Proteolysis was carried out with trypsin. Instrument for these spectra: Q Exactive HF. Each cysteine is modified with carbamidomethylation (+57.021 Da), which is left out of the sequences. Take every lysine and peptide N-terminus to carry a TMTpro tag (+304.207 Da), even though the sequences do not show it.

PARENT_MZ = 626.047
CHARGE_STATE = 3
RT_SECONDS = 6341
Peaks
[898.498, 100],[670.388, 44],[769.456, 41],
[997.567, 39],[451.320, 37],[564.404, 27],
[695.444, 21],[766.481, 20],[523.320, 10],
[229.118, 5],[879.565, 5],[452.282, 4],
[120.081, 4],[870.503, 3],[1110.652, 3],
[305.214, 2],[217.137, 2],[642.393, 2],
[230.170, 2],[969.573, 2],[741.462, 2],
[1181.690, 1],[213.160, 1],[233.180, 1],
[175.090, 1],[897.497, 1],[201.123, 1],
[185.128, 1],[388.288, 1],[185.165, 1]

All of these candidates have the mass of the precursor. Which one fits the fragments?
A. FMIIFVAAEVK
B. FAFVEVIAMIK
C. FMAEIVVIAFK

Choice B (FAFVEVIAMIK).

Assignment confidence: 99%
Peak identities: 120.081 imm F, 185.128 IA internal, 185.165 VI-CO internal, 201.123 VE-CO internal, 213.160 VI internal, 229.118 VE internal, 305.214 tag ion, 451.320 y1, 452.282 b1, 523.320 b2, 564.404 y2, 642.393 a3, 670.388 b3, 695.444 y3, 741.462 a4, 766.481 y4, 769.456 b4, 870.503 a5, 879.565 y5, 898.498 b5, 969.573 a6, 997.567 b6, 1110.652 b7, 1181.690 b8